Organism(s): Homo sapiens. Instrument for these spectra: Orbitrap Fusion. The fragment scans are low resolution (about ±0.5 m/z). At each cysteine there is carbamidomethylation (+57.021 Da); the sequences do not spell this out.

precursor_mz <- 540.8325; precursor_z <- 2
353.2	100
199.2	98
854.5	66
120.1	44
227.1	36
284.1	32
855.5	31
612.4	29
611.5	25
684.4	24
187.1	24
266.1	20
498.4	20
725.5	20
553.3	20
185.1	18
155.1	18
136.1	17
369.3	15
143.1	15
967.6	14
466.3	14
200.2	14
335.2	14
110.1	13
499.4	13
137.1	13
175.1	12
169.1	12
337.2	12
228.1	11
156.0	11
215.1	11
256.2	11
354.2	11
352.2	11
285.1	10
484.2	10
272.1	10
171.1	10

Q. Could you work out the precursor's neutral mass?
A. Mass (neutral) 1079.650 Da, computed as (m/z − 1.00728) × 2.

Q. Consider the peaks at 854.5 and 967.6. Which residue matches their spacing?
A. The difference is 113.1, which corresponds to leucine or isoleucine (L/I), residue mass 113.1.

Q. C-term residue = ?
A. That is lysine (K).

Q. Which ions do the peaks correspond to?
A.
353.2  y3
199.2  a2
854.5  y8
227.1  b2
284.1  b3
855.5  y8+i
684.4  y6
266.1  b3-18
553.3  y5
155.1  y1
369.3  a4
967.6  y9
466.3  y4
335.2  y3-18
256.2  y2 or a3
354.2  y3+i
484.2  y9(2+)

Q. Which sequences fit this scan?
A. LLGLMSLPTK[Label:13C(6)15N(2)]
Chance of being right: 0.99

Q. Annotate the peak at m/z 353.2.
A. m/z: 353.2 | Ion: y3 | Description: the last 3 residues (PTK), charge 1+

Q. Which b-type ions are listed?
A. b2 and b3.

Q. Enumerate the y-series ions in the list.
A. y1, y3, y4, y5, y6, y8 and y9.

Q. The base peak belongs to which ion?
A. The signal at m/z 353.2 is annotated y3: the last 3 residues (PTK), charge 1+.